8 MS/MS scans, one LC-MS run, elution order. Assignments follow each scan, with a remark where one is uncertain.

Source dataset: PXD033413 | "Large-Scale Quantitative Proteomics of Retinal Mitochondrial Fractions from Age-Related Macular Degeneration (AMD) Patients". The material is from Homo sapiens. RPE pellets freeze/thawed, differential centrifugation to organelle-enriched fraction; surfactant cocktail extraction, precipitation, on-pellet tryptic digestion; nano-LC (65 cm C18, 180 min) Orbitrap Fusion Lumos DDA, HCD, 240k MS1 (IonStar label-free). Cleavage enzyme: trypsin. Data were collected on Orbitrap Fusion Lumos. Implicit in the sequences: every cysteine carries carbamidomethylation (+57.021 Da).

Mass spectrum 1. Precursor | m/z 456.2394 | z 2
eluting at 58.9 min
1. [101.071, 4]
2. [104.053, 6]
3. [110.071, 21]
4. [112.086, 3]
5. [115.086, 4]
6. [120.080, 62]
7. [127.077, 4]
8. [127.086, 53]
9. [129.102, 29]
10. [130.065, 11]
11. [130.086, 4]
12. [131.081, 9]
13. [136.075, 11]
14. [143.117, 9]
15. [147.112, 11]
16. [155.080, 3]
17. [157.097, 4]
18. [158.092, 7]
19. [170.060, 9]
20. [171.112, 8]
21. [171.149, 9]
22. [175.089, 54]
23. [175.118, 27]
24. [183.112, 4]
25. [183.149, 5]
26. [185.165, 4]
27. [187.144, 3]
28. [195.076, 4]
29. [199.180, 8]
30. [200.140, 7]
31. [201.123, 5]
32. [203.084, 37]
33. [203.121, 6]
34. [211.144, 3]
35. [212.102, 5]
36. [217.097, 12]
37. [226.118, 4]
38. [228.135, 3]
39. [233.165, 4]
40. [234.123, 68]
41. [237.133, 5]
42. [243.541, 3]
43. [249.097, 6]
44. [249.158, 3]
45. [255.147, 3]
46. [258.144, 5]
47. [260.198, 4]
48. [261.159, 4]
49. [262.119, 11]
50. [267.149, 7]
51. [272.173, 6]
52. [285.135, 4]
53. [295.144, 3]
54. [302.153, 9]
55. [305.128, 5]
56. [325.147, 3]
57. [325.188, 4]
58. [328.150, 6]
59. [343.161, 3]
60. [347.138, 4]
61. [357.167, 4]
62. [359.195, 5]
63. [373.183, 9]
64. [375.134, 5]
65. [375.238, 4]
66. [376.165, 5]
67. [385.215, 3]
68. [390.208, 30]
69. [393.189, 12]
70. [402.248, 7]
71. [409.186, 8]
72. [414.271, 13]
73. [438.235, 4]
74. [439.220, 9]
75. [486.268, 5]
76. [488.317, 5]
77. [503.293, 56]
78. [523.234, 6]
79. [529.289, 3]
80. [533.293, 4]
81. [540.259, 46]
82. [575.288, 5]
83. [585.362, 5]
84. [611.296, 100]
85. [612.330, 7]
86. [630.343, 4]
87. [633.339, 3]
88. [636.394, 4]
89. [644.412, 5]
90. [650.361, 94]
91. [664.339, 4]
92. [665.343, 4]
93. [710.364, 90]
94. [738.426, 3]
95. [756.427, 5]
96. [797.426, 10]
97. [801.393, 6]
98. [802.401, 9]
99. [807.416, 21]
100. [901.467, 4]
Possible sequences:
1. NFFLTNR - moderate
Neutral mass: 910.464 Da
Ion assignments: 175.118 [y1 +R]; 390.208 [y3 +TN]; 503.293 [y4 +L]; 650.361 [y5 +F]; 797.426 [y6 +F]; 262.119 [b2 +NF]; 409.186 [b3 +F]; 158.092 [y1-NH3]; 373.183 [y3-NH3]; 486.268 [y4-NH3]; 633.339 [y5-NH3]; 234.123 [a2]; 112.086 [imm(R-NH3)]; 120.080 [imm(F)]
Probable second peptide in the scan: AMVAFSMR, 2+, precursor 456.72. Ions: 203.084 [b2]; 302.153 [b3]; 393.189 [y3]; 540.259 [y4]; 611.296 [y5]; 710.364 [y6]

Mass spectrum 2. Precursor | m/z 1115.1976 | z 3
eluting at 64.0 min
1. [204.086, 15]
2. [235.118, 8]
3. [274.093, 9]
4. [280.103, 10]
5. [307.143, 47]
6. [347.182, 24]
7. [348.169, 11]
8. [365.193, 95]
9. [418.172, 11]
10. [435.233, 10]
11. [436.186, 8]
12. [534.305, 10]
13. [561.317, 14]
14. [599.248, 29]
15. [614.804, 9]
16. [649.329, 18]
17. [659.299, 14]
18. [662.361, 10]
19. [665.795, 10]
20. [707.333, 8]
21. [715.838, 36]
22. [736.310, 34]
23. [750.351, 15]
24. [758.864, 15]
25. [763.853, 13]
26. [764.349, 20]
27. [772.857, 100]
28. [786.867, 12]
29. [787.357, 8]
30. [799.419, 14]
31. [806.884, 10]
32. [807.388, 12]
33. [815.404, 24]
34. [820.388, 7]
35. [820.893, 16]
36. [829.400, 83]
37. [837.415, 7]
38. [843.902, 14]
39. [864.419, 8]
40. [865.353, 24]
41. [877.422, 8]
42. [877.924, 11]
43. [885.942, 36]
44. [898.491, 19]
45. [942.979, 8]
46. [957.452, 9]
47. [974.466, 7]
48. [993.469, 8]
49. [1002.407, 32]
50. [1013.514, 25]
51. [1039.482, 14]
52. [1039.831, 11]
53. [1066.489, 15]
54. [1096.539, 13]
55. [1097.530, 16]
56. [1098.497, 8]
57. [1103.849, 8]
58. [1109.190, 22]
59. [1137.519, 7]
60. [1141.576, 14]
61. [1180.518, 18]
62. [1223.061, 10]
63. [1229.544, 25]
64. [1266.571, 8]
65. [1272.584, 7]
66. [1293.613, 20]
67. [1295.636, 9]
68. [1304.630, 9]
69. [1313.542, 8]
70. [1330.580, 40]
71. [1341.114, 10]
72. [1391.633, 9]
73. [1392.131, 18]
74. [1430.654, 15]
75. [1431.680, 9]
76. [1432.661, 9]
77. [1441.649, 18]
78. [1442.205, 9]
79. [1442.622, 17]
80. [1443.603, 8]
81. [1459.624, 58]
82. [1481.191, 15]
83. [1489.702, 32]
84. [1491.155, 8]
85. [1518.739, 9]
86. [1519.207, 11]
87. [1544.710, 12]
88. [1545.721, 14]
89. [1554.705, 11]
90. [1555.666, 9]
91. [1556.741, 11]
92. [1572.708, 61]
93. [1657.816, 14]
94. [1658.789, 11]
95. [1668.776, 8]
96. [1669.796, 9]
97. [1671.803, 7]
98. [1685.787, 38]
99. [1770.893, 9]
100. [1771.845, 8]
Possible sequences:
1. LNHPVTHVDQSSDNIIIETLNHEHYECK via the M+1 peak - strong
Neutral mass: 3342.571 Da (M+1 peak) | Order not fixed by the main ion series: L1-H3, P4-V5, S12-D13, L20-N21, C27-K28
Ion assignments: 307.143 [y2 +CK]; 436.186 [y3 +E]; 599.248 [y4 +Y]; 736.310 [y5 +H]; 865.353 [y6 +E]; 1002.407 [y7 +H]; 1229.544 [y9 +LN]; 1330.580 [y10 +T]; 665.795 [y10^2]; 1459.624 [y11 +E]; 1572.708 [y12 +I]; 786.867 [y12^2]; 1685.787 [y13 +I]; 1223.061 [y20^2]; 1272.584 [y21^2 +V]; 1341.114 [y22^2 +H]; 1391.633 [y23^2 +T]; 1489.702 [y25^2 +PV]; 993.469 [y25^3]; 365.193 [b3 +LNH]; 561.317 [b5 +PV]; 662.361 [b6 +T]; 799.419 [b7 +H]; 898.491 [b8 +V]; 1013.514 [b9 +D]; 1141.576 [b10 +Q]; 614.804 [b11^2 +S]; 1430.654 [b13 +SD]; 715.838 [b13^2]; 1544.710 [b14 +N]; 772.857 [b14^2]; 829.400 [b15^2 +I]; 1770.893 [b16 +I]; 885.942 [b16^2]; 1518.739 [b26^2]; 418.172 [y3-H2O]; 1554.705 [y12-H2O]; 1555.666 [y12-NH3]; 1668.776 [y13-NH3]; 1432.661 [y24-NH3^2]; 1481.191 [y25-NH3^2]; 347.182 [b3-H2O]; 348.169 [b3-NH3]; 763.853 [b14-H2O^2]; 764.349 [b14-NH3^2]; 820.388 [b15-H2O^2]; 820.893 [b15-NH3^2]; 877.422 [b16-NH3^2]; 1295.636 [b23-NH3^2]; 1109.190 [precursor-NH3^3]; 1671.803 [precursor^2]; 235.118 [internal HP]; 435.233 [internal HPVT]; 534.305 [internal PVTHV]; 649.329 [internal PVTHVD]; 877.924 [b16-NH3^2 13C]; 1392.131 [y23^2 13C]; 1545.721 [b14 13C]

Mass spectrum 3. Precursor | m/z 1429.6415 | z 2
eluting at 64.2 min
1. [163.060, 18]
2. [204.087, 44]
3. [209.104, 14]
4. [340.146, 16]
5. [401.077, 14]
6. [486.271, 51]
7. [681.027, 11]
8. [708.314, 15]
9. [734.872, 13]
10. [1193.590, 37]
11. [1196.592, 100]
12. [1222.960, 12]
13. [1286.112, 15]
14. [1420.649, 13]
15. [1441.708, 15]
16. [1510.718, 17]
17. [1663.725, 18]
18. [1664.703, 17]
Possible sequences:
1. EGTYSIGTVGTQDVDCDFIDFTYVR - very weak
Neutral mass: 2857.268 Da
Ion assignments: 1664.703 [y13]; 1286.112 [y22^2]; 708.314 [b7]; 1420.649 [precursor-H2O^2]

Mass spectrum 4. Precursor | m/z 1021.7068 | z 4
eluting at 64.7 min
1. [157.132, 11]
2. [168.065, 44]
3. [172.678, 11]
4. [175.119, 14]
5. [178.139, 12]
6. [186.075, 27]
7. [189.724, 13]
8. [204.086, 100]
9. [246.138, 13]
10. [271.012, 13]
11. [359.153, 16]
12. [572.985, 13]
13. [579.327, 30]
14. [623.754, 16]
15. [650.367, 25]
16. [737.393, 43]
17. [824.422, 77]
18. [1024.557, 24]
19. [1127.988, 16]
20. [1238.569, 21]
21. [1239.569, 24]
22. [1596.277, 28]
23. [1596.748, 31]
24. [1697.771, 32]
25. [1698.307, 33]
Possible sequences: unassigned
Neutral mass: 4082.798 Da

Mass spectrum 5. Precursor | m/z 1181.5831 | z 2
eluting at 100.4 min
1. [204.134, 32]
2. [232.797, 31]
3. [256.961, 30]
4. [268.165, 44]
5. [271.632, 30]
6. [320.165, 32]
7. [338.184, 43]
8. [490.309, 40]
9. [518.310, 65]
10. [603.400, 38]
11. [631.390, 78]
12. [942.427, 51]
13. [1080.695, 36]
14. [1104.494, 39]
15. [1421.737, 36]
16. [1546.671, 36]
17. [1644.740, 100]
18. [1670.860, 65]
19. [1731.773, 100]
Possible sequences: no confident match
Neutral mass: 2361.152 Da

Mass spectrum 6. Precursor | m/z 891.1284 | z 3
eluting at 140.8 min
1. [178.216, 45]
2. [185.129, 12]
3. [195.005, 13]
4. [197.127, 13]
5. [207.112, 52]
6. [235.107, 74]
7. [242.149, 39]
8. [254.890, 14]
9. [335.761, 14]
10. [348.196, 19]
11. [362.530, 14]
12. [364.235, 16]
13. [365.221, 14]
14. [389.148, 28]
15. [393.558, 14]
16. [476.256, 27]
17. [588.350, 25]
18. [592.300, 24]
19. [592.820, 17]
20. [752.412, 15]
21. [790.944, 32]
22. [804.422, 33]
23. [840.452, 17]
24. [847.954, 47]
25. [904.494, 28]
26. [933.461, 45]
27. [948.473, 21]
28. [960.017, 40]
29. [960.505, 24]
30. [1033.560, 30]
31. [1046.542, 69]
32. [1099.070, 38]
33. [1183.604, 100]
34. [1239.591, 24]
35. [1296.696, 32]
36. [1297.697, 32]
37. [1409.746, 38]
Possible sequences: none found
Neutral mass: 2670.363 Da

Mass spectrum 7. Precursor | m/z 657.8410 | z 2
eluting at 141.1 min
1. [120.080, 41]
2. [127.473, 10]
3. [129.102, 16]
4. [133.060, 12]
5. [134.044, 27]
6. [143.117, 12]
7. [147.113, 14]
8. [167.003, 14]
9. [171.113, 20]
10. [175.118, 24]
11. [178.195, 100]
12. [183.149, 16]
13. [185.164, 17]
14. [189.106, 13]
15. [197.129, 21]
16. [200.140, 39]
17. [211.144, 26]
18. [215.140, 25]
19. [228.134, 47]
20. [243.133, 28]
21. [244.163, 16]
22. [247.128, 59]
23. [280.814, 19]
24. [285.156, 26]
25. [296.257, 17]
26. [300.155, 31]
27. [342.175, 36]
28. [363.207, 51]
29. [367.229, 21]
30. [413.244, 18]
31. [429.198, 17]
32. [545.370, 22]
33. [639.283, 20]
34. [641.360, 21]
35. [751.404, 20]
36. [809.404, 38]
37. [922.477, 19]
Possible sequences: unknown
Neutral mass: 1313.667 Da

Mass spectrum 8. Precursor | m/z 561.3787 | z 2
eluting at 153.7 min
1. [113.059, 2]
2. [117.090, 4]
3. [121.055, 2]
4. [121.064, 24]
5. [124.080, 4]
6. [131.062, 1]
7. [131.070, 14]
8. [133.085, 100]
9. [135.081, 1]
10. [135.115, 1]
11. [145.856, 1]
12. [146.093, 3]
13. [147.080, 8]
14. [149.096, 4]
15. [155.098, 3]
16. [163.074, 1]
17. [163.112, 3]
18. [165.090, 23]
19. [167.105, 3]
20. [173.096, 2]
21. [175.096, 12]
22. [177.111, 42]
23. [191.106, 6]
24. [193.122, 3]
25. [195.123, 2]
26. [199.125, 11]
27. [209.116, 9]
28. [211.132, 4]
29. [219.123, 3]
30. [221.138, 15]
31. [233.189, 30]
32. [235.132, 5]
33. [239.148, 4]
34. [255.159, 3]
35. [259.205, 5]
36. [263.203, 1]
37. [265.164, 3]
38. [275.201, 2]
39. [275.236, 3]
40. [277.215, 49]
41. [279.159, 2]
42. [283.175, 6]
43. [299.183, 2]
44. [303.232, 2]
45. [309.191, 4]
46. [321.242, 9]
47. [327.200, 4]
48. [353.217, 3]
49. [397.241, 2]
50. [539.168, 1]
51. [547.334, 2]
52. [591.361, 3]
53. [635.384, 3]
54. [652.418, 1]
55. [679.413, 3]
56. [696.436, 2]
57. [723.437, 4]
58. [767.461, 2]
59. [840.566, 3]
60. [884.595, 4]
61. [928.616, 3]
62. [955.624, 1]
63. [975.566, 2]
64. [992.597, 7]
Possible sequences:
1. LPALVALRLR - very weak
Neutral mass: 1120.743 Da
Ion assignments: 840.566 [y7]